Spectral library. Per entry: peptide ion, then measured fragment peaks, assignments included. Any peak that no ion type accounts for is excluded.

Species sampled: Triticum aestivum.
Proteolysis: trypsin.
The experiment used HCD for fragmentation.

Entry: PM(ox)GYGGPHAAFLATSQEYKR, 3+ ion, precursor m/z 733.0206
110.072	74	immonium H
120.081	52	immonium F
136.076	44	immonium Y
175.120	62	y1+
181.097	21	b2-CH4SO+
245.097	25	b2+
375.169	14	internal YGGP
388.186	11	internal ATSQ
407.172	100	b8++
442.690	87	b9++
466.274	11	y3+
478.208	88	b10++
551.741	35	b11++
579.226	14	b6+
595.314	13	y4+
608.287	12	b12++
676.287	14	b7+
723.378	14	y5+
810.415	40	y6+
911.460	54	y7+
976.981	32	y18++
982.497	83	y8+
1095.582	48	y9+
1242.654	41	y10+
1313.685	41	y11+
1384.731	24	y12+
Confidence: 95%
Runners-up: P(ox)MGYGGPHAAFLATSQEYKR, 5%